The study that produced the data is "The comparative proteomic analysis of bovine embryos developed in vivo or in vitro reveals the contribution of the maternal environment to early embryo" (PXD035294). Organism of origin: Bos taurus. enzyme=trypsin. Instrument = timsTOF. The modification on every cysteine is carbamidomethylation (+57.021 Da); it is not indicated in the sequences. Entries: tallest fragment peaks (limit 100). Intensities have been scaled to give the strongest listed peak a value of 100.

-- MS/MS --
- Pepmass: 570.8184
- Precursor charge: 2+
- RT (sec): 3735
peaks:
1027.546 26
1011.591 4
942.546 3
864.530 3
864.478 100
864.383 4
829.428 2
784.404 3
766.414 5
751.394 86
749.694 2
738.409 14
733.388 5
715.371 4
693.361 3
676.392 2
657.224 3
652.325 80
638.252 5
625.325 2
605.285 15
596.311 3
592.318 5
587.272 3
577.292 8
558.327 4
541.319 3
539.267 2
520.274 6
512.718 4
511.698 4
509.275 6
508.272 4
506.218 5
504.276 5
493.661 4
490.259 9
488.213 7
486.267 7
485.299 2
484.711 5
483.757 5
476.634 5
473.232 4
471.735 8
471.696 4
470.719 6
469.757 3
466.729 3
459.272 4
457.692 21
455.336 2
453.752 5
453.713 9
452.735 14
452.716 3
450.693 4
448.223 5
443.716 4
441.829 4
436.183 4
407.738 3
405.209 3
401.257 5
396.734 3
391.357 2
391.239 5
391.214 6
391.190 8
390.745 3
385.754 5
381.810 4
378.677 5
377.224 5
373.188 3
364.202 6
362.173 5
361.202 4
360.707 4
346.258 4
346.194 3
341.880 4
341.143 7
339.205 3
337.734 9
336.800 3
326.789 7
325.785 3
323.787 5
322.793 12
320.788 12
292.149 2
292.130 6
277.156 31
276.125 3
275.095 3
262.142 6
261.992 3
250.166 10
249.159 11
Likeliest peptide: IYIVGSFVDK
Confidence: firm
Alternative assignments: none
Modifications: none
Chemical formula: C55H85N11O15
Precursor mass error: -0.4 ppm
Cleavages seen: 7 of 9
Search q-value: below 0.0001
Source protein: tRNA methyltransferase 10 homolog C (TRMT10C, Q2KI45)
Position in protein: 308-317
Species: Bos taurus
Stretches of unproven order: G5-S6, D9-K10
Ions assigned: 249.159 a2, 262.142 y2, 277.156 b2, 292.130 GSF internal, 361.202 y3, 490.259 y4-18, 508.272 y4, 577.292 y5-18, 652.325 y6, 733.388 y7-18, 751.394 y7, 864.478 y8, 1027.546 y9